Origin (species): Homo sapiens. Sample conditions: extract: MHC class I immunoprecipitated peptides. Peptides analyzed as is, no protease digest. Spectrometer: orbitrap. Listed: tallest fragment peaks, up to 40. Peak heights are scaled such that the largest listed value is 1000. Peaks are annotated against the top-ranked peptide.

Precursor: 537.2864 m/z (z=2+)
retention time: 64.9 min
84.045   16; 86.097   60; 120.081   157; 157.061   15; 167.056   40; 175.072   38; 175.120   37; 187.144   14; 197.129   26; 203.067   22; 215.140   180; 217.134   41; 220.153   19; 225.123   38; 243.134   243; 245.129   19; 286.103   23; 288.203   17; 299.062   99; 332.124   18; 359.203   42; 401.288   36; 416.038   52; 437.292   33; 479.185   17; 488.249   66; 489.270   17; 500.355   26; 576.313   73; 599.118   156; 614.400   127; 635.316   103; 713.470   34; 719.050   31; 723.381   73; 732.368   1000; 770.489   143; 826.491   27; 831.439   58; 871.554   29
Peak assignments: 84.05 is immonium E-H2O, 86.10 is immonium L/I, 120.08 is immonium F, 175.12 is y(1), 197.13 is int. VP, 215.14 is a(2), 217.13 is int. PF-CO, 225.12 is b(2)-H2O, 243.13 is b(2), 245.13 is int. PF, 359.20 is y(3), 488.25 is y(4), 635.32 is y(5), 732.37 is y(6), 831.44 is y(7)
Peptide call: ELVPFESPR
Chance of being right: 99%
PTMs: none
Calculated mass: 1072.5553 Da
Share of listed intensity explained: 64%
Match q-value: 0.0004
Organism: Homo sapiens
Precursor neutral mass: 1072.558 Da